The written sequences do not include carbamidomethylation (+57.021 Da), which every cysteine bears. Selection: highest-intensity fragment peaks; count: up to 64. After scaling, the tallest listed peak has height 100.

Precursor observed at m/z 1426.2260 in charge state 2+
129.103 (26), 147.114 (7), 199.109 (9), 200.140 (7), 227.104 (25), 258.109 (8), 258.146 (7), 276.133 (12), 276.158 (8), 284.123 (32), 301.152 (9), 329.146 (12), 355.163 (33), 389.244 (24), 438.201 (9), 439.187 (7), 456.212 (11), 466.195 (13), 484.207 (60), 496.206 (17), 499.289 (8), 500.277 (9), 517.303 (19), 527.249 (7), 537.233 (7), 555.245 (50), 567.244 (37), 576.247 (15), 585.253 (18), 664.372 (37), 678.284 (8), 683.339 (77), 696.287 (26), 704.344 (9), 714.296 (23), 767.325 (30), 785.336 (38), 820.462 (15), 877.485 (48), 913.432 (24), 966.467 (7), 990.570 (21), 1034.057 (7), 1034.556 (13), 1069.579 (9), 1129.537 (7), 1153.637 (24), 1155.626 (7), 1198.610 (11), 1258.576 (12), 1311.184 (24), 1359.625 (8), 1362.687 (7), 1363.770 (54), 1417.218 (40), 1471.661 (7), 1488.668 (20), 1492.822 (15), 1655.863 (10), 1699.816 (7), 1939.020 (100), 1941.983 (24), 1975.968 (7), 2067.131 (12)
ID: ETPEGAEAKPWYEPIYLGGVFQLEK (very strong)
Modified residues: none
Elemental formula: C134H195N29O40
Monoisotopic mass: 2850.4116 Da
Backbone bonds with an ion: 17 of 24
Taxon: Homo sapiens
Assignments: 129.103 y1-H2O+ | 147.114 y1+ | 199.109 internal-TP | 200.140 internal-AK | 227.104 internal-PE | 258.109 internal-EGA | 258.146 y2-H2O+ | 276.158 y2+ | 329.146 internal-GAEA | 355.163 internal-PEGA | 389.244 y3+ | 439.187 b4-H2O+ | 484.207 internal-PEGAE | 496.206 b5-H2O+ | 499.289 y4-H2O+ | 500.277 y4-NH3+ | 517.303 y4+ | 555.245 internal-PEGAEA | 567.244 b6-H2O+ | 576.247 internal-PWYE | 585.253 b6+ | 664.372 y5+ | 696.287 b7-H2O+ | 714.296 b7+ | 767.325 b8-H2O+ | 785.336 b8+ | 820.462 y7+ | 877.485 y8+ | 913.432 b9+ | 990.570 y9+ | 1034.057 y17++ | 1034.556 y17++ iso1 | 1069.579 y18++ | 1153.637 y10+ | 1311.184 y23++ | 1359.625 b12+ | 1363.770 y12+ | 1417.218 p-H2O++ | 1471.661 b13-NH3+ | 1488.668 b13+ | 1492.822 y13+ | 1655.863 y14+ | 1939.020 y16+ | 2067.131 y17+

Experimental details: Source organism: Homo sapiens. Digestion: trypsin. MS/MS fragmentation: HCD.